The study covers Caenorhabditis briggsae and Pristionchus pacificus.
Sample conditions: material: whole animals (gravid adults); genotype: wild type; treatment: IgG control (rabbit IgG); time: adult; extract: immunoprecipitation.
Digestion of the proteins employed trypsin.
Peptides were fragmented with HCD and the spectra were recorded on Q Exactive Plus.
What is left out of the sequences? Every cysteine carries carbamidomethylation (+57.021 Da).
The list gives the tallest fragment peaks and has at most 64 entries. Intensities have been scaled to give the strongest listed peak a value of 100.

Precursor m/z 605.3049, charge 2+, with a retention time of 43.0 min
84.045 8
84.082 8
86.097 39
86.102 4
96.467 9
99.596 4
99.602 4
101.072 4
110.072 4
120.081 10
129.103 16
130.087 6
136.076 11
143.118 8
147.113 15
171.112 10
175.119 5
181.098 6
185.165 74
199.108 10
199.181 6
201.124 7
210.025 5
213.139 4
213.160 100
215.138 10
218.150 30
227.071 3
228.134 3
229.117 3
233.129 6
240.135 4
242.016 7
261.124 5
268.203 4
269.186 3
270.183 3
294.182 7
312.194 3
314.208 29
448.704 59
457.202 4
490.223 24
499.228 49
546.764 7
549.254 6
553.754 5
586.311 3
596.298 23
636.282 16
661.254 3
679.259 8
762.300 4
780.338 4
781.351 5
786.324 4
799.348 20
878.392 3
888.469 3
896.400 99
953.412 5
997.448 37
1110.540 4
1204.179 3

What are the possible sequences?
VLTPYSSEDAK
Certainty: 0.99

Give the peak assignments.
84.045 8 Imm-E-H2O
84.082 8 Imm-K-NH3
86.097 39 Imm-L/I
86.102 4 none
96.467 9 none
99.596 4 none
99.602 4 none
101.072 4 none
110.072 4 none
120.081 10 none
129.103 16 y1-H2O
130.087 6 y1-NH3
136.076 11 Imm-Y
143.118 8 none
147.113 15 y1
171.112 10 TP-CO internal
175.119 5 none
181.098 6 TP-H2O internal
185.165 74 a2
199.108 10 TP internal
199.181 6 none
201.124 7 y2-NH3
210.025 5 none
213.139 4 none
213.160 100 b2
215.138 10 LT internal
218.150 30 y2
227.071 3 none
228.134 3 none
229.117 3 none
233.129 6 PY-CO internal
240.135 4 none
242.016 7 none
261.124 5 PY internal
268.203 4 none
269.186 3 none
270.183 3 none
294.182 7 LTP-H2O internal
312.194 3 LTP internal
314.208 29 b3
448.704 59 y8²⁺
457.202 4 none
490.223 24 y9-H2O²⁺
499.228 49 y9²⁺
546.764 7 y10-H2O²⁺
549.254 6 y5
553.754 5 none
586.311 3 none
596.298 23 parent-H2O²⁺
636.282 16 y6
661.254 3 none
679.259 8 PYSSED internal
762.300 4 none
780.338 4 none
781.351 5 none
786.324 4 none
799.348 20 y7
878.392 3 y8-H2O
888.469 3 none
896.400 99 y8
953.412 5 none
997.448 37 y9
1110.540 4 y10
1204.179 3 none